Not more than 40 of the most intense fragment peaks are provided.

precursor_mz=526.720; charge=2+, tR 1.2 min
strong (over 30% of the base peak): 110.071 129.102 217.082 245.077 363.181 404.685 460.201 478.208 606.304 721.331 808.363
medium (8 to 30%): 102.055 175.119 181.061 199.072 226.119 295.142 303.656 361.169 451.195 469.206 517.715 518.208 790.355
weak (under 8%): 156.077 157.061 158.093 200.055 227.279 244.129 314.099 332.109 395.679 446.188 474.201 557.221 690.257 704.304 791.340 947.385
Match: DESDKDGMR
Confidence: 99%
Competing matches: none in contention
Modified residues: none
Molecular formula: C39H65N13O19S
Theoretical neutral mass: 1051.4240 Da
Intensity explained: 82%
Neutral mass: 1051.425 Da
Interpreted peaks: 217.08 a2; 808.36 y7; 363.18 y3; 404.69 y7(2+); 478.21 y4; 245.08 b2; 606.30 y5; 460.20 y4-18; 721.33 y6; 469.21 y8(2+); 175.12 y1; 303.66 y5(2+); 361.17 y6(2+); 517.72 parent-18(2+); 102.06 immonium E; 518.21 parent-17(2+); 790.36 y7-18; 295.14 y5-17(2+); 395.68 y7-18(2+); 244.13 internal-DK; 690.26 b6; 332.11 b3; 791.34 y7-17; 158.09 y1-17; 446.19 internal-SDKD; 557.22 b5-18; 314.10 b3-18; 704.30 y6-17

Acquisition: enzyme=trypsin. Fragmentation was done with HCD.